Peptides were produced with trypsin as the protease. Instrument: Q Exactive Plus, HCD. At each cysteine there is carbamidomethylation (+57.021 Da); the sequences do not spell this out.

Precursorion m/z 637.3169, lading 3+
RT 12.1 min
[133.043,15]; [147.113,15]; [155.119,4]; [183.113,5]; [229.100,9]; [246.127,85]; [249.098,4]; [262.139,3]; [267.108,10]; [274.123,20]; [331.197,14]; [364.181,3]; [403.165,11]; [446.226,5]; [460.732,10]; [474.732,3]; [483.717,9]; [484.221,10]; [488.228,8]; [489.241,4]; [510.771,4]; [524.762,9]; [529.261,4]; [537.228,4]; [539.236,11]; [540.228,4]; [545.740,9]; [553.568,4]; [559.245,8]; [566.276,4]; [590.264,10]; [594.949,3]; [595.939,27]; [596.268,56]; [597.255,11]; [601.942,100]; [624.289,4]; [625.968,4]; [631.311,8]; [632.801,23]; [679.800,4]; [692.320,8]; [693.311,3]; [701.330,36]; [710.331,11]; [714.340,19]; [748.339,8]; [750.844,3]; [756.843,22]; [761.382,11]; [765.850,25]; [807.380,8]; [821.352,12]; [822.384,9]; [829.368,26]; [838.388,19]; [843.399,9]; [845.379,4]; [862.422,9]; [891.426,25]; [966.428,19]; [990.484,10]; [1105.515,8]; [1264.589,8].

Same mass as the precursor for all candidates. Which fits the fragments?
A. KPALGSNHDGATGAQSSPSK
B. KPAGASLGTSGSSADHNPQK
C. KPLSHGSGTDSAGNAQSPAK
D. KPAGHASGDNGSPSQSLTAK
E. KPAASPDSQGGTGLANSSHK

A, i.e. KPALGSNHDGATGAQSSPSK.

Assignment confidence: 99%
Peaks accounted for: y1 = 147.113, y3 = 331.197, b9²⁺ = 460.732, y5-NH3 = 488.228, b10²⁺ = 489.241, b11²⁺ = 524.762, b12-H2O²⁺ = 566.276, parent-H2O³⁺ = 631.311, y16²⁺ = 750.844, y8 = 761.382, y17²⁺ = 807.380, y9 = 862.422, y19²⁺ = 891.426, y11 = 990.484, y12 = 1105.515